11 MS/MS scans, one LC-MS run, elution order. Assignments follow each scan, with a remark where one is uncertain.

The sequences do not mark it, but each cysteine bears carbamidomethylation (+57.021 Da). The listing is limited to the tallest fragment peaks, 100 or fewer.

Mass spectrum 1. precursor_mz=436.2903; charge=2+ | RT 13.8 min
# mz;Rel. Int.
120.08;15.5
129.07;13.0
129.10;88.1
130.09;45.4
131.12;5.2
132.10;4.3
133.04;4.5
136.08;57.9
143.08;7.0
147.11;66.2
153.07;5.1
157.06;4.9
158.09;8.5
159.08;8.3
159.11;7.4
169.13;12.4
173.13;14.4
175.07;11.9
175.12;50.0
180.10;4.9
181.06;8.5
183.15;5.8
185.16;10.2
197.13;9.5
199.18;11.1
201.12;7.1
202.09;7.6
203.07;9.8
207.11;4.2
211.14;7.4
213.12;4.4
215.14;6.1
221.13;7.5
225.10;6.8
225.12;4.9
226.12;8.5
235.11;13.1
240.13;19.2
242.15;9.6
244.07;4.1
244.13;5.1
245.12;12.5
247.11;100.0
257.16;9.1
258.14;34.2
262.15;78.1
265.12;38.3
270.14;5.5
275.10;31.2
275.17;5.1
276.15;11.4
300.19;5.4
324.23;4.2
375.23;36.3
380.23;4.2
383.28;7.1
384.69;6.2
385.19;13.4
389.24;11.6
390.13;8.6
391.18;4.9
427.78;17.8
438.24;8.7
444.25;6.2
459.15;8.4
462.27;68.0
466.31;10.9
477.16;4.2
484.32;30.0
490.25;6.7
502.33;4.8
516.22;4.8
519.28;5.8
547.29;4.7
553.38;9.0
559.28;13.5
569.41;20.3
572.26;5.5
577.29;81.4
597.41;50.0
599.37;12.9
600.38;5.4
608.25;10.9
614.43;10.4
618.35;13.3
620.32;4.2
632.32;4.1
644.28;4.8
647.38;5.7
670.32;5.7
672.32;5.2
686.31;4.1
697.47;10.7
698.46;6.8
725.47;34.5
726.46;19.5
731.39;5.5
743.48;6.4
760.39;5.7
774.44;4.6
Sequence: RILTLQK (fairly confident, 95%)
Calculated mass: 870.5651 Da
Backbone bonds with an ion: 4 of 6
Assigned peaks: 129.10 y(1)-H2O; 130.09 y(1)-NH3; 147.11 y(1); 257.16 y(2)-H2O; 258.14 y(2)-NH3; 275.17 y(2); 383.28 b(3); 427.78 parent-NH3²⁺; 466.31 b(4)-H2O; 484.32 b(4); 569.41 a(5); 597.41 b(5); 697.47 a(6); 725.47 b(6)

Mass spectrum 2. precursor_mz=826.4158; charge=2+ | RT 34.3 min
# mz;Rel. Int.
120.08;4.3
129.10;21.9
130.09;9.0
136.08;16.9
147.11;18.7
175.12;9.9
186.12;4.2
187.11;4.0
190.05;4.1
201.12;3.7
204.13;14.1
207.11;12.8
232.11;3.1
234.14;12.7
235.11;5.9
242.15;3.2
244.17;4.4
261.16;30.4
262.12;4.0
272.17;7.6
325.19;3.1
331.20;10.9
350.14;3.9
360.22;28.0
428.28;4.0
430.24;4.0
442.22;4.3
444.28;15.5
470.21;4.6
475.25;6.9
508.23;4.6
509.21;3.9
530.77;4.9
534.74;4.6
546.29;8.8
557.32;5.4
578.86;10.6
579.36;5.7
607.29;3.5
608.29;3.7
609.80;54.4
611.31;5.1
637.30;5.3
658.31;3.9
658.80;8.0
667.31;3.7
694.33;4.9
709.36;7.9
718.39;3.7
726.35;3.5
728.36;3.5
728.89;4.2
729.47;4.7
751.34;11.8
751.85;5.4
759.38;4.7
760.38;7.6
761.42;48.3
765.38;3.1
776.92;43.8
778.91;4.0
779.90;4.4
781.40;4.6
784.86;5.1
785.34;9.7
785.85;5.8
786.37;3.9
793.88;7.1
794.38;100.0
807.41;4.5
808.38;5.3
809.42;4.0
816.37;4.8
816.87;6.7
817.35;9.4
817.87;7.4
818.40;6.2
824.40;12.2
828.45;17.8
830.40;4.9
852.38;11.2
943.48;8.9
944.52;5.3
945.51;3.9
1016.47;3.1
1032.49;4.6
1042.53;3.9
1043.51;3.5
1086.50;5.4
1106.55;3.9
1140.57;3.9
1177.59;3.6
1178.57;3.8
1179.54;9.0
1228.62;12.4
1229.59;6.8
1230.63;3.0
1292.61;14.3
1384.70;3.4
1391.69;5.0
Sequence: NRVQNM(+15.99)ALYADVGGK (confident, 98%)
Calculated mass: 1650.8148 Da
Backbone bonds with an ion: 8 of 14
Assigned peaks: 129.10 y(1)-H2O; 130.09 y(1)-NH3; 136.08 Imm-Y; 147.11 y(1); 186.12 y(2)-H2O; 187.11 y(2)-NH3; 204.13 y(2); 261.16 y(3); 350.14 YAD internal; 360.22 y(4); 475.25 y(5); 546.29 y(6); 709.36 y(7); 760.38 y(14)-H2O²⁺; 830.40 b(7); 943.48 b(8); 1106.55 b(9); 1177.59 b(10); 1292.61 b(11); 1384.70 b(13)-CH4SO; 1391.69 b(12)

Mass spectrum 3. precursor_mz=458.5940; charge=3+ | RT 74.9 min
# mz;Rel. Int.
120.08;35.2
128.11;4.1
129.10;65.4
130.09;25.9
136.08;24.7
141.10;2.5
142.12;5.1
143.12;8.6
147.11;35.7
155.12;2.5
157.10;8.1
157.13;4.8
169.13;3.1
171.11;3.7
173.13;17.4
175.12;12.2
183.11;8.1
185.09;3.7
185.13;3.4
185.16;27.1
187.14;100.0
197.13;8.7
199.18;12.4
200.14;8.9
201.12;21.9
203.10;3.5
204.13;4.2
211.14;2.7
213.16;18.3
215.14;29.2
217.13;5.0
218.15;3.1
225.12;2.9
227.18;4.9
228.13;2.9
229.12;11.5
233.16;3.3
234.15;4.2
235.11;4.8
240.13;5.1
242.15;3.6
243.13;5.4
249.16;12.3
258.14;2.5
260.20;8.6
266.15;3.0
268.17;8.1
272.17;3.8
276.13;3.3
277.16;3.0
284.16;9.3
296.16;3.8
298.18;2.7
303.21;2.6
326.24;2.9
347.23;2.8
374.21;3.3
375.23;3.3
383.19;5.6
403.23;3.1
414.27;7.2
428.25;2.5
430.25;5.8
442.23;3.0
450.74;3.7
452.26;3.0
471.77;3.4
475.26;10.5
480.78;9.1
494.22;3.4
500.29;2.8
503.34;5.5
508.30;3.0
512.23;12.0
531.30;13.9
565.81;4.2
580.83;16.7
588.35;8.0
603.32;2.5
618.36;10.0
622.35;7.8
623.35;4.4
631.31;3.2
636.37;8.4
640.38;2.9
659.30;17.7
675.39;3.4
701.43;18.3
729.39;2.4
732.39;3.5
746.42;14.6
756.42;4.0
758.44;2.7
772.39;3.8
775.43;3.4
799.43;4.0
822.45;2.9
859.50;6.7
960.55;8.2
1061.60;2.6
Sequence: QIVSSIQEQITK (fairly confident, 85%)
Calculated mass: 1372.7562 Da
Backbone bonds with an ion: 7 of 11
Assigned peaks: 129.10 y(1)-H2O; 130.09 y(1)-NH3; 147.11 y(1); 225.12 b(2)-NH3; 242.15 b(2); 428.25 b(4); 430.25 y(7)²⁺; 623.35 y(11)²⁺; 729.39 y(6)-NH3; 746.42 y(6); 756.42 b(7); 859.50 y(7)

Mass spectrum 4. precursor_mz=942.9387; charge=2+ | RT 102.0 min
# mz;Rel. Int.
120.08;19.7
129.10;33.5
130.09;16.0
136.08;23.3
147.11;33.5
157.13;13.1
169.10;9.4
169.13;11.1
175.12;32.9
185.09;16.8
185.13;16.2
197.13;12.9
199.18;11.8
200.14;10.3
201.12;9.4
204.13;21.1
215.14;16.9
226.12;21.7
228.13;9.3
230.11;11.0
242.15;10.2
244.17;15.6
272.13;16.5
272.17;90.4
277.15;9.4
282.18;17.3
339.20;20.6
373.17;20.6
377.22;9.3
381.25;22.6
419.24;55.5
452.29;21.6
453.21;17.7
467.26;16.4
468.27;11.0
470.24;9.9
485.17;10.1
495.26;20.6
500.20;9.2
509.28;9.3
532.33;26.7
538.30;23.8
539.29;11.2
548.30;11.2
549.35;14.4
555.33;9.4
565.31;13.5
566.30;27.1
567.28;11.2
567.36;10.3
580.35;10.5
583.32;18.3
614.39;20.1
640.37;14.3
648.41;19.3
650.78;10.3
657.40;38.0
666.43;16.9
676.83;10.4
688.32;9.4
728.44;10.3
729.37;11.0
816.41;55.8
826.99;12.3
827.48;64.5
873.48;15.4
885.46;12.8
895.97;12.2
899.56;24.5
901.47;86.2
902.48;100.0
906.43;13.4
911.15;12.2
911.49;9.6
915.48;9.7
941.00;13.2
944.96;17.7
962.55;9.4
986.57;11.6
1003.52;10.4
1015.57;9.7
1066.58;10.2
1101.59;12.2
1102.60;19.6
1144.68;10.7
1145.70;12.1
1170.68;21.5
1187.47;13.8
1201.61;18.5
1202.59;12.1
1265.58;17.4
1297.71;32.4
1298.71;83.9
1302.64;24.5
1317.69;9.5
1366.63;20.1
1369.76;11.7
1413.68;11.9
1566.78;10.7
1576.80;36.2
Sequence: STTTQTDM(+15.99)DENILFPR (fairly confident, 90%)
Calculated mass: 1883.8571 Da
Backbone bonds with an ion: 7 of 15
Assigned peaks: 120.08 Imm-F; 175.12 y(1); 272.13 b(3)-H2O; 272.17 y(2); 373.17 b(4)-H2O; 419.24 y(3); 532.33 y(4); 1003.52 y(8); 1265.58 y(10); 1366.63 y(11)

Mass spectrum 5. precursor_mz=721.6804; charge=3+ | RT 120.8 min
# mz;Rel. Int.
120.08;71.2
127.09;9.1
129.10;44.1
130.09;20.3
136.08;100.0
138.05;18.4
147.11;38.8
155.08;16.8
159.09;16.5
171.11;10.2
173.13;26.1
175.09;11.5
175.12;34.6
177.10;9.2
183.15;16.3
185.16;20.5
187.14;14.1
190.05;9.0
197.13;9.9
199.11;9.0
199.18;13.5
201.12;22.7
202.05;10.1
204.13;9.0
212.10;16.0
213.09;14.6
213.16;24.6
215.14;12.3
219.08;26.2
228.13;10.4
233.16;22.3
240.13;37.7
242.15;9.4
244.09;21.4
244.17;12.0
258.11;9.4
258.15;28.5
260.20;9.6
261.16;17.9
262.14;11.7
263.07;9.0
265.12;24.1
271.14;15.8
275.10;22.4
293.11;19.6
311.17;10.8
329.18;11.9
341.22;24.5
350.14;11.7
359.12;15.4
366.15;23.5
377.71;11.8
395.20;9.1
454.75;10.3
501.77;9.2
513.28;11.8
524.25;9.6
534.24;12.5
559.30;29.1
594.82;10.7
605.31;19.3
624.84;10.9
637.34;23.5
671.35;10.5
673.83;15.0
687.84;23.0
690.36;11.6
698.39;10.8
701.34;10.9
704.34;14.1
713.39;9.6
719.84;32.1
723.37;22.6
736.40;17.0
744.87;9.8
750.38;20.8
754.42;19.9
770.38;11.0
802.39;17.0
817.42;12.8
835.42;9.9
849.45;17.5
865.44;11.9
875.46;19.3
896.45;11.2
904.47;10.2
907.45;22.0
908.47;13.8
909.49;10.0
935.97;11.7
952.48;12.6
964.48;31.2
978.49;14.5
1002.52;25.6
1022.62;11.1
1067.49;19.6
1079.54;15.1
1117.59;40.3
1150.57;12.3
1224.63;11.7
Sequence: (+42.01)-SYGPLDM(+15.99)YRNPGPSGPQLR (confident, 99%)
Calculated mass: 2162.0215 Da
Backbone bonds with an ion: 9 of 18
Assigned peaks: 136.08 Imm-Y; 175.12 y(1); 265.12 a(2); 275.10 b(2)-H2O; 293.11 b(2); 329.18 y(6)²⁺; 350.14 b(3); 377.71 y(7)²⁺; 454.75 y(9)²⁺; 605.31 y(16)³⁺; 671.35 y(12)²⁺; 736.40 y(7)-H2O; 744.87 y(13)²⁺; 754.42 y(7); 770.38 y(14)-CH4SO²⁺; 802.39 y(14)²⁺; 875.46 y(16)-CH4SO²⁺; 907.45 y(16)²⁺; 935.97 y(17)²⁺

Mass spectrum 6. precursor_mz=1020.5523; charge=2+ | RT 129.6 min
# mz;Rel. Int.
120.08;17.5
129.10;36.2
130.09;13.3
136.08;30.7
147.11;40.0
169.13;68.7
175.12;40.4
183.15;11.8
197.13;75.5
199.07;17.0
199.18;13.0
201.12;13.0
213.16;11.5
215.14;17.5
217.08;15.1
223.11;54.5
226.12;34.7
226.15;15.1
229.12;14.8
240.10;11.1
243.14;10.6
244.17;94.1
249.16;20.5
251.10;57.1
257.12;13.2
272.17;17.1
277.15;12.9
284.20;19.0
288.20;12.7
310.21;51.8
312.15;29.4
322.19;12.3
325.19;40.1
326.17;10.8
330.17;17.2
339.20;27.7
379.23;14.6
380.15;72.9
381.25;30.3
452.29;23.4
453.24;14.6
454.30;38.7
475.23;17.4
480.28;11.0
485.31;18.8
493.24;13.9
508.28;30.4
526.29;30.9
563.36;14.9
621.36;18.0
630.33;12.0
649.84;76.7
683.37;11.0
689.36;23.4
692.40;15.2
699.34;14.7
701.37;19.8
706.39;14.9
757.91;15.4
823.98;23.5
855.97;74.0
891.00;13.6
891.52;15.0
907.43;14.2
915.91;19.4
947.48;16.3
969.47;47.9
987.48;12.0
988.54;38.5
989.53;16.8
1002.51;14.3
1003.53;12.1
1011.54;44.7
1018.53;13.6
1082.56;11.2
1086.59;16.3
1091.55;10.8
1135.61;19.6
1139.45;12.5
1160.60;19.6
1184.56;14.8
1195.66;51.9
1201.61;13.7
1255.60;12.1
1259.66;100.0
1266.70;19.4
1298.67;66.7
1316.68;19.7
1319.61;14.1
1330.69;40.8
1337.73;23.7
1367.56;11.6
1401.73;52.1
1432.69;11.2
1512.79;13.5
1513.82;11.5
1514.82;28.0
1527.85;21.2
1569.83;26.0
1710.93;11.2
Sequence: ESLPVIAAPSM(+15.99)WTRPQIK (confident, 99%)
Calculated mass: 2039.0874 Da
Backbone bonds with an ion: 8 of 17
Assigned peaks: 129.10 y(1)-H2O; 130.09 y(1)-NH3; 147.11 y(1); 199.07 b(2)-H2O; 217.08 b(2); 284.20 VIA internal; 310.21 LPV internal; 312.15 b(3)-H2O; 330.17 b(3); 339.20 PQI internal; 381.25 PVIA internal; 452.29 PVIAA internal; 485.31 y(4); 508.28 b(5)-H2O; 526.29 b(5); 621.36 b(6)-H2O; 630.33 y(10)²⁺; 692.40 b(7)-H2O; 701.37 y(12)²⁺; 757.91 y(13)²⁺; 823.98 y(15)-CH4SO²⁺; 855.97 y(15)²⁺; 1011.54 parent-H2O²⁺; 1195.66 y(10)-CH4SO; 1259.66 y(10); 1266.70 y(11)-CH4SO; 1330.69 y(11); 1337.73 y(12)-CH4SO; 1401.73 y(12); 1514.82 y(13); 1710.93 y(15)

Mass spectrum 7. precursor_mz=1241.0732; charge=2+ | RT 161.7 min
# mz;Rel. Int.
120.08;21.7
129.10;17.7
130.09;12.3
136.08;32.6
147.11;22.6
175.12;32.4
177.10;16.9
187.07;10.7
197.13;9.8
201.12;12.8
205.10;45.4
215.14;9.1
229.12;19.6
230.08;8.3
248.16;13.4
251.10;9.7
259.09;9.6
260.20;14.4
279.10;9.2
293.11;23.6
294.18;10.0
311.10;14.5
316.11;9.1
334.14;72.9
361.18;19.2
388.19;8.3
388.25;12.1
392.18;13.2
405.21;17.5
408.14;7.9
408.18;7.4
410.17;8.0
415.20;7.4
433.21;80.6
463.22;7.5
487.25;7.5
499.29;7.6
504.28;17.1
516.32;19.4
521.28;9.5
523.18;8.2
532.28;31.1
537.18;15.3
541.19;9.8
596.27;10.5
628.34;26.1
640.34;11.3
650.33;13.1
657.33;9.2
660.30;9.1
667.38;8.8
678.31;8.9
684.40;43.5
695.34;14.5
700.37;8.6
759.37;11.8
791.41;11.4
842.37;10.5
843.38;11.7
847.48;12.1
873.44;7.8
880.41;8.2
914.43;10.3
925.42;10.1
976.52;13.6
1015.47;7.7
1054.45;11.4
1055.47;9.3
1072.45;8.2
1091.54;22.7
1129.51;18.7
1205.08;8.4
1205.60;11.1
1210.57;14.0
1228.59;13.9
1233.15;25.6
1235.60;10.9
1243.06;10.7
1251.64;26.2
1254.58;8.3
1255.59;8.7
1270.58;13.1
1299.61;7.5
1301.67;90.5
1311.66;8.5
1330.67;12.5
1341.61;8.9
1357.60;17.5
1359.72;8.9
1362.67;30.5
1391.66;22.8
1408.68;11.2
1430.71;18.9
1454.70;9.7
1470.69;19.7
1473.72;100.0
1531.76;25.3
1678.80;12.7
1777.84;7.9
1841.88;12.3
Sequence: EIQDDM(+15.99)QTLYVNTAADSFEFK (fairly confident, 90%)
Calculated mass: 2480.1053 Da
Backbone bonds with an ion: 9 of 20
Assigned peaks: 120.08 Imm-F; 129.10 y(1)-H2O; 130.09 y(1)-NH3; 136.08 Imm-Y; 147.11 y(1); 215.14 a(2); 294.18 y(2); 405.21 y(3)-H2O; 657.33 y(5); 843.38 y(7); 914.43 y(8); 1015.47 y(9); 1072.45 b(9)-H2O; 1129.51 y(10); 1210.57 y(11)-H2O; 1228.59 y(11); 1391.66 y(12)

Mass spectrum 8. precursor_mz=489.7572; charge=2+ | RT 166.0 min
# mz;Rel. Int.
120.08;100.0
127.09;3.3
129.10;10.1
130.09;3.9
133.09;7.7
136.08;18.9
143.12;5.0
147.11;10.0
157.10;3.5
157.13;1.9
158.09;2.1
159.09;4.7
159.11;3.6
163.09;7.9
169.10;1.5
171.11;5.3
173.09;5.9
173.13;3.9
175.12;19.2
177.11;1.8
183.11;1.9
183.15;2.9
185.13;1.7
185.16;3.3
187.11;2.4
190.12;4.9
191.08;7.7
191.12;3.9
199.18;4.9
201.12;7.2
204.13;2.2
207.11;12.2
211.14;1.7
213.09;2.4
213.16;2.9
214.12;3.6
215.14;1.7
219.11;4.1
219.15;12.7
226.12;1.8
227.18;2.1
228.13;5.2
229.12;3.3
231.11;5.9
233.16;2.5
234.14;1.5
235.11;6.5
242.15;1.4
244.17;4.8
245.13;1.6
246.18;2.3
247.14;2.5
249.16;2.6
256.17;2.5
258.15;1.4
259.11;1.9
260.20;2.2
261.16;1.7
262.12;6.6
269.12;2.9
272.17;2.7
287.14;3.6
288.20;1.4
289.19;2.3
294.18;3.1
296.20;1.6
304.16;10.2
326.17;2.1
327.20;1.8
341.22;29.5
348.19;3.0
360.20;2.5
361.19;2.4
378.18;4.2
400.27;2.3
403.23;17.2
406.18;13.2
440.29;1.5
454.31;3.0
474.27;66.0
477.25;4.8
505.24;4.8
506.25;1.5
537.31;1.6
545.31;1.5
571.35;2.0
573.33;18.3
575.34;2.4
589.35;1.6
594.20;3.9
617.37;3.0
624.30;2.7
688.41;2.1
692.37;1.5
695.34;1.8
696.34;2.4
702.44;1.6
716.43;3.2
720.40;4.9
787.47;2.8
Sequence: (-17.03)-QFFVAVER (confident, 99%)
Calculated mass: 977.4971 Da
Backbone bonds with an ion: 6 of 7
Assigned peaks: 120.08 Imm-F; 143.12 VA-CO internal; 158.09 y(1)-NH3; 171.11 VA internal; 175.12 y(1); 201.12 VE-CO internal; 219.15 FV-CO internal; 229.12 VE internal; 231.11 a(2); 247.14 FV internal; 259.11 b(2); 287.14 y(2)-NH3; 304.16 y(2); 378.18 a(3); 403.23 y(3); 406.18 b(3); 474.27 y(4); 477.25 a(4); 505.24 b(4); 573.33 y(5); 720.40 y(6)

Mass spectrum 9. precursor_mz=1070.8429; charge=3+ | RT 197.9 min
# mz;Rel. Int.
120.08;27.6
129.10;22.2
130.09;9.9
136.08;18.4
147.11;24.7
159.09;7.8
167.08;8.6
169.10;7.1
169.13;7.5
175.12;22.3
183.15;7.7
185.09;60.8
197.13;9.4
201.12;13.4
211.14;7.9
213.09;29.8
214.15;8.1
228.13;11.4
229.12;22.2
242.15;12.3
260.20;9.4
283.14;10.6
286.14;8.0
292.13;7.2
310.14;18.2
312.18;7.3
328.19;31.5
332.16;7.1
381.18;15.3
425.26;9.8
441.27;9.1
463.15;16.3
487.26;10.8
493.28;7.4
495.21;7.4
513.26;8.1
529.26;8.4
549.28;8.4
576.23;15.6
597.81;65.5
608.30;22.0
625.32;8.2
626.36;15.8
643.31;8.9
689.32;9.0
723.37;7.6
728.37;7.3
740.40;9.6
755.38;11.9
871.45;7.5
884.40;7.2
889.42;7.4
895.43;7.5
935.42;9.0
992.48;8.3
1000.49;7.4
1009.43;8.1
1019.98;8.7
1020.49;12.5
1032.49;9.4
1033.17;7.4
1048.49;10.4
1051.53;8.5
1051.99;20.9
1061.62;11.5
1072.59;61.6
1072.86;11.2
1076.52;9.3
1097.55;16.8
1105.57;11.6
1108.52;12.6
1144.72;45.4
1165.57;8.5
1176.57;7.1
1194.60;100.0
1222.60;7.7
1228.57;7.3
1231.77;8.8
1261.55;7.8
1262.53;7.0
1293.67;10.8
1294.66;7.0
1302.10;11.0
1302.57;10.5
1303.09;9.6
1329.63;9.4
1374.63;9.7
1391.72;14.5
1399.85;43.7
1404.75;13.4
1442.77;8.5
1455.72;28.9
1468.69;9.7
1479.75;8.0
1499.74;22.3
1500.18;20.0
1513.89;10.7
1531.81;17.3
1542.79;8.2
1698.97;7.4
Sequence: DPPANLFEDM(+15.99)DLNKDGEVPPEEFSTFIK (fairly confident, 90%)
Calculated mass: 3209.4751 Da
Backbone bonds with an ion: 13 of 27
Assigned peaks: 120.08 Imm-F; 129.10 y(1)-H2O; 130.09 y(1)-NH3; 147.11 y(1); 185.09 a(2); 213.09 b(2); 260.20 y(2); 283.14 PAN internal; 286.14 GEV internal; 292.13 b(3)-H2O; 310.14 b(3); 381.18 b(4); 493.28 PPANL internal; 549.28 y(9)²⁺; 597.81 y(10)²⁺; 608.30 b(6); 755.38 b(7); 871.45 y(7); 1000.49 y(8); 1032.49 y(27)³⁺; 1097.55 y(9); 1194.60 y(10); 1228.57 y(21)²⁺; 1293.67 y(11); 1302.10 y(22)²⁺

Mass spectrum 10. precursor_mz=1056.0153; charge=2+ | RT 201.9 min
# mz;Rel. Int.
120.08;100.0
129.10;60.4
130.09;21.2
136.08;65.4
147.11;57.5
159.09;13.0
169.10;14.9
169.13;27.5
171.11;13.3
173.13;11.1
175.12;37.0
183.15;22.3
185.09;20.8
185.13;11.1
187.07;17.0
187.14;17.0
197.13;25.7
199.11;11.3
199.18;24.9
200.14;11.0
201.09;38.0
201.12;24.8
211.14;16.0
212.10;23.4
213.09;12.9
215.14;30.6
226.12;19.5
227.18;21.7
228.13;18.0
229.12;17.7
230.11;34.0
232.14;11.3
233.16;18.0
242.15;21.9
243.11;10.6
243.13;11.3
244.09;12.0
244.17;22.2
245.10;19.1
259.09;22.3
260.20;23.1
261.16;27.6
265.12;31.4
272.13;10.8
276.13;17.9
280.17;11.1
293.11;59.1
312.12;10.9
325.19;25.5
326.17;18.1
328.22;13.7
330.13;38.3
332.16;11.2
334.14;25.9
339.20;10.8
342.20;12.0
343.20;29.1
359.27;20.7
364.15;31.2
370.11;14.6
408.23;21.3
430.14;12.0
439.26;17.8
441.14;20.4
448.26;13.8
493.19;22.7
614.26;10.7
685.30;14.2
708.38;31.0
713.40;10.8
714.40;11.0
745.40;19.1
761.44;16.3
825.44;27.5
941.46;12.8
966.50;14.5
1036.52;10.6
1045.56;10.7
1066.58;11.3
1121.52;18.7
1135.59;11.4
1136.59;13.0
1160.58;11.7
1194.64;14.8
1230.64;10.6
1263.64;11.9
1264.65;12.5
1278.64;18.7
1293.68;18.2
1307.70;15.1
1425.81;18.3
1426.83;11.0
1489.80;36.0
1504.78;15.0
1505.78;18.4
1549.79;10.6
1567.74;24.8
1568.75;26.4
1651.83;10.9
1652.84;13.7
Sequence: YEAEEPVTEAEM(+15.99)LMIVIK (tentative, 45%); else YEAEEPVTEAEMLM(+15.99)IVIK (tentative, 45%)
Assigned peaks (first sequence): 129.10 y(1)-H2O; 130.09 y(1)-NH3; 136.08 Imm-Y; 147.11 y(1); 260.20 y(2); 265.12 a(2); 293.11 b(2); 312.12 EAE-H2O internal; 326.17 EPV internal; 330.13 EAE internal; 359.27 y(3); 364.15 b(3); 493.19 b(4); 713.40 y(13)-CH4SO²⁺; 745.40 y(13)²⁺; 1293.68 y(11); 1425.81 y(13)-CH4SO; 1489.80 y(13)

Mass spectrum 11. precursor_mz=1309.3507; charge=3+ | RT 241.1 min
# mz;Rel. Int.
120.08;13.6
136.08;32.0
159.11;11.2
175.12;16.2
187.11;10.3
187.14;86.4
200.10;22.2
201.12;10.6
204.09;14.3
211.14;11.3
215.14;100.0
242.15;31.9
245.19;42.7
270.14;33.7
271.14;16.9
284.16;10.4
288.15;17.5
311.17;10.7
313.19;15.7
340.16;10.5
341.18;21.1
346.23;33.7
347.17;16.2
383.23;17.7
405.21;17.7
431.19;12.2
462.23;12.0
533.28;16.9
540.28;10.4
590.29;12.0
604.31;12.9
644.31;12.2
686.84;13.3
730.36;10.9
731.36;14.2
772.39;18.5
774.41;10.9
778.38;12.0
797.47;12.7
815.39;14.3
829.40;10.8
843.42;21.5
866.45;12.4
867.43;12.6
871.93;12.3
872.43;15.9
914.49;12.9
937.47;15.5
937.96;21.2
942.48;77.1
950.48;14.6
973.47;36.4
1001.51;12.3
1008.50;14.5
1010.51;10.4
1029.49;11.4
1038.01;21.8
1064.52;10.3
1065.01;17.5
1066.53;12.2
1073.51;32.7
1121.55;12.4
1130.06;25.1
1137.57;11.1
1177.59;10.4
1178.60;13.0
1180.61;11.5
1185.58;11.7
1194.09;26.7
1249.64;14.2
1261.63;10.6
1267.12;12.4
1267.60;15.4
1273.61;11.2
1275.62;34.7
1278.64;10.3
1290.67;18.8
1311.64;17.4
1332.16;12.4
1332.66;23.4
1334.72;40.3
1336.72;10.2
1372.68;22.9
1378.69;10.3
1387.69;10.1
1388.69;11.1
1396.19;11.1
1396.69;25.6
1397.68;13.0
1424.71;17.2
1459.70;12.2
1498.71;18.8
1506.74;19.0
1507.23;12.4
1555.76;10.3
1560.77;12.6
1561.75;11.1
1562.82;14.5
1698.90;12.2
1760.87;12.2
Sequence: LSTACPGRVPSM(+15.99)VSTSLNAEALQYLQGYLQAASVTLL (fairly confident, 90%)
Calculated mass: 3924.9965 Da
Backbone bonds with an ion: 20 of 36
Assigned peaks: 136.08 Imm-Y; 201.12 b(2); 245.19 y(2); 270.14 VST-H2O internal; 271.14 QAA internal; 284.16 b(3)-H2O; 288.15 VST internal; 313.19 ALQ internal; 346.23 y(3); 405.21 LQY internal; 686.84 b(13)²⁺; 730.36 b(14)²⁺; 815.39 b(16)-H2O²⁺; 843.42 b(8); 871.93 b(17)-H2O²⁺; 872.43 b(17)-NH3²⁺; 914.49 a(9); 937.96 b(18)²⁺; 942.48 b(9); 973.47 b(19)²⁺; 1029.49 b(20)-NH3²⁺; 1038.01 b(20)²⁺; 1064.52 b(21)-H2O²⁺; 1065.01 b(21)-NH3²⁺; 1073.51 b(21)²⁺; 1121.55 b(22)-NH3²⁺; 1130.06 b(22)²⁺; 1185.58 b(23)-NH3²⁺; 1194.09 b(23)²⁺; 1267.12 b(24)-NH3²⁺; 1273.61 b(12); 1275.62 b(24)²⁺; 1332.16 b(25)²⁺; 1332.66 b(25)²⁺+i; 1372.68 b(13); 1387.69 b(26)-NH3²⁺; 1396.19 b(26)²⁺; 1396.69 b(26)²⁺+i; 1424.71 b(27)²⁺; 1459.70 b(14); 1560.77 b(15); 1760.87 b(17)

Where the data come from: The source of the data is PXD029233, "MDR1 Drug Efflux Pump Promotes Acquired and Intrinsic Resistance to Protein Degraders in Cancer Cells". Taxonomy: Homo sapiens. Experimental condition: strain: SUM159; material: cancer cells; resistance: MZ1-resistant; extract: total proteome. The digestion used trypsin. Acquired with HCD fragmentation.